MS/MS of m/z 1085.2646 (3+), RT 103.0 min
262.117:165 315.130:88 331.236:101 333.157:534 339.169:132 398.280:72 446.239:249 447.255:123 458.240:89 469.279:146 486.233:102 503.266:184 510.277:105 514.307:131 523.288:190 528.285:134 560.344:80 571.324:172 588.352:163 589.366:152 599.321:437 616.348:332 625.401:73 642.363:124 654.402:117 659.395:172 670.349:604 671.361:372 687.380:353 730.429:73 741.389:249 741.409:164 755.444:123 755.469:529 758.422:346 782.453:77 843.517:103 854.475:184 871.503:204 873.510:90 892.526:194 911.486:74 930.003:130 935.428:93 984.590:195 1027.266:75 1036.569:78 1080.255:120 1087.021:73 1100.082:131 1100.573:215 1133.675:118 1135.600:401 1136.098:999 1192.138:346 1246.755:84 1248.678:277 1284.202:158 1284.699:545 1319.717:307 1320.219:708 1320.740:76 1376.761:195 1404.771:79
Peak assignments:
331.24,y3
755.47,y7
892.53,y8
1133.68,y10
1246.76,y11
1100.08,y19++
1135.60,y20++
1192.14,y21++
1248.68,y22++
1284.20,y23++
1319.72,y24++
333.16,b3
446.24,b4
503.27,b5
616.35,b6
687.38,b7
758.42,b8
871.50,b9
984.59,b10
1404.77,b26++
486.23,b5-NH3
599.32,b6-NH3
741.39,b8-NH3
854.48,b9-NH3
588.35,a6
730.43,a8
843.52,a9
262.12,FN internal
315.13,AEN internal
1136.10,y20++ isotope
1320.22,y24++ isotope
Interpretation: AFNLGLAALLAENVYNFGEILQHPVLDALK (moderate); else AFNLGLAALLAENVYNFGEILQHPVLDAIK (very weak)
I/L variants: identical fragment masses.
Precursor neutral mass: 3252.772 Da

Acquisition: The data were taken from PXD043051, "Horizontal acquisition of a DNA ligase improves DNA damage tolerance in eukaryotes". Species of origin: Adineta vaga. Experimental condition: material: whole animal soluble protein extract. Peptides were generated by digestion with trypsin. Run on timsTOF Pro.